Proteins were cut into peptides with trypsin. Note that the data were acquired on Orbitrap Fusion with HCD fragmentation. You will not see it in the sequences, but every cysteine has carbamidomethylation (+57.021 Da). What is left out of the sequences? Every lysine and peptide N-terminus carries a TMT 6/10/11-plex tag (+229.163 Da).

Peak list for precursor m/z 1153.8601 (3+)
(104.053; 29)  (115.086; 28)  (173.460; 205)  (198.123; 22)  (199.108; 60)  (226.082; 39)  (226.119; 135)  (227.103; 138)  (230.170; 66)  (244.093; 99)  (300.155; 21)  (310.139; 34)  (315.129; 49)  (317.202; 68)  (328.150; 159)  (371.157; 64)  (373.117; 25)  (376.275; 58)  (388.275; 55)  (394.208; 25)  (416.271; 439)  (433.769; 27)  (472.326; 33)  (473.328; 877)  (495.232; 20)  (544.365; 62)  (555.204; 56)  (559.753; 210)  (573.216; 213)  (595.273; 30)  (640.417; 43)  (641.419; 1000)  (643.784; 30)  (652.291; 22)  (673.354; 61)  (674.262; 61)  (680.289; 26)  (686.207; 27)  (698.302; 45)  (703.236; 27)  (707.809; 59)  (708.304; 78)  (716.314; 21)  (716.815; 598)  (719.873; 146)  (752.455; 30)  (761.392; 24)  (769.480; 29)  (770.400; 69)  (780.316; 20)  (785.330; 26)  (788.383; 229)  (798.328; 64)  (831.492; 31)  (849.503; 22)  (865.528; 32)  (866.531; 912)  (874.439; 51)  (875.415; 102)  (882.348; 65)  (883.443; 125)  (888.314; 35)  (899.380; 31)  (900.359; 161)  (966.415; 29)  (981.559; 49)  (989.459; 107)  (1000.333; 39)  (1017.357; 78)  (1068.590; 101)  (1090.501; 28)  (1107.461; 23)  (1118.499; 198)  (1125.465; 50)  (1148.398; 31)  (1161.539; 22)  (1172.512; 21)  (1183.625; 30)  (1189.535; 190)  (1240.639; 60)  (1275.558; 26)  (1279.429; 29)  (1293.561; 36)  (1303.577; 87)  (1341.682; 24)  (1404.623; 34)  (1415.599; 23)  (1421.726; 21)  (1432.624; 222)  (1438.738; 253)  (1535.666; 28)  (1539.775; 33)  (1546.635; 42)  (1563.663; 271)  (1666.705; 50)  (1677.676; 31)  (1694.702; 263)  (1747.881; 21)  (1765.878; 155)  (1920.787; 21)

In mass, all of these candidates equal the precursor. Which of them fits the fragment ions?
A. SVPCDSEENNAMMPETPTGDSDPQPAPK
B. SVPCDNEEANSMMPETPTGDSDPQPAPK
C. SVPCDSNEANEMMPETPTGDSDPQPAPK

(C)
Match counts for b and y ions: 27 for A, 26 for B and 31 for C.

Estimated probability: 0.99
Peaks accounted for: imm(M) at 104.053, int PQ-CO at 198.123, int TP at 199.108, int NE-H2O at 226.082, int PQ at 226.119, int PE at 227.103, cleaved tag at 230.170, int NE at 244.093, int TPT at 300.155, int PET-H2O at 310.139, int NEA at 315.129, b1 at 317.202, int PET at 328.150, int PTGD at 371.157, int PCD at 373.117, y1 at 376.275, a2 at 388.275, int PQPA at 394.208, b2 at 416.271, y6 2+ at 433.769, y2 at 473.328, y3 at 544.365, int PTGDSD at 573.216, y4 at 641.419, b4 at 673.354, int PCDSNE at 703.236, y12 2+ at 719.873, y5-NH3 at 752.455, y13-H2O 2+ at 761.392, y5 at 769.480, y13 2+ at 770.400, b5 at 788.383, y6-NH3 at 849.503, y6 at 866.531, y15-H2O 2+ at 874.439, b6 at 875.415, y15 2+ at 883.443, y7 at 981.559, b7 at 989.459, y8 at 1068.590, a8 at 1090.501, b8 at 1118.499, a9 at 1161.539, b9-NH3 at 1172.512, y9 at 1183.625, b9 at 1189.535, y10 at 1240.639, b10 at 1303.577, y11 at 1341.682, a11 at 1404.623, b11-NH3 at 1415.599, b11 at 1432.624, y12 at 1438.738, a12 at 1535.666, y13 at 1539.775, b12-NH3 at 1546.635, b12 at 1563.663, a13 at 1666.705, b13-NH3 at 1677.676, b13 at 1694.702, y15-H2O at 1747.881, y15 at 1765.878, b15 at 1920.787